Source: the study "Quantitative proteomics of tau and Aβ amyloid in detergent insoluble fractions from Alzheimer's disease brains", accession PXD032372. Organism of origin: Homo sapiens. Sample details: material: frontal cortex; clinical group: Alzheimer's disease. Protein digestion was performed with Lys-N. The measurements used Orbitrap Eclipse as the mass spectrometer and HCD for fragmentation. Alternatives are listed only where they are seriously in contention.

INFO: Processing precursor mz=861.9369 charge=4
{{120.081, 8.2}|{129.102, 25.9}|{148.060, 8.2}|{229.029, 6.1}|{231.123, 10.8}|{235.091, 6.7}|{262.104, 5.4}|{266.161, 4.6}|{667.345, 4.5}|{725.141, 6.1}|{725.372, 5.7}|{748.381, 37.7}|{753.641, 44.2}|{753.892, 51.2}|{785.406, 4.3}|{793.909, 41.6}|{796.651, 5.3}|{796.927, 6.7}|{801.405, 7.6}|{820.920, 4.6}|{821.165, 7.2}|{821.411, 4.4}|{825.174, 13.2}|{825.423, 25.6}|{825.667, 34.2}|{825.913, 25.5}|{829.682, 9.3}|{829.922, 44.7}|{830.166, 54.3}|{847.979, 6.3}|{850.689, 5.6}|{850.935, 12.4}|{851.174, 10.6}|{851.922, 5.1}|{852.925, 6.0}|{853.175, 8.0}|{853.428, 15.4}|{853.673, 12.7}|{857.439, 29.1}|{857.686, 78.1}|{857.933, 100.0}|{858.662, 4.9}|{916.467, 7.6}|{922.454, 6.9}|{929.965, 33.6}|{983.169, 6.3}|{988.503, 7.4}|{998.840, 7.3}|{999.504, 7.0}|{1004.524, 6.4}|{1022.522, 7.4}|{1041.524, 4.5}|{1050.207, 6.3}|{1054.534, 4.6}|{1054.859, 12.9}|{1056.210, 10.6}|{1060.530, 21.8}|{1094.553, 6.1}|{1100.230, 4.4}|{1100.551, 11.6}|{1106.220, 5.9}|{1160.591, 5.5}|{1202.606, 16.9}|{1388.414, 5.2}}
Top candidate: KHSEPSRFRALYEQEIRDLRLAAEDATNE [90%]
Modifications: none | Molecular formula: C147H234N46O50 | Error: +0.1 ppm | Explained intensity: 42% | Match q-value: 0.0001 | Protein match: Neurofilament light polypeptide (NEFL, P07196) | Taxon: Homo sapiens | Residues whose order the peaks leave open: S3-E4, P5-R9, A10-E13, Q14-E15, I16-D18, L19-D25, A26-T27
Peak identities: 148.060: y1, 262.104: y2, 1202.606: y11, 793.909: y14++, 922.454: y16++, 1160.591: y20++, 988.503: y25+++, 1060.530: y27+++, 1106.220: y28+++, 266.161: b2, 801.405: b13++, 929.965: b15++, 748.381: b18+++, 1004.524: b25+++, 785.406: y14-NH3++, 857.439: parent-H2O++++, 857.686: parent-NH3++++, 120.081: immonium F, 857.933: parent-NH3++++ isotope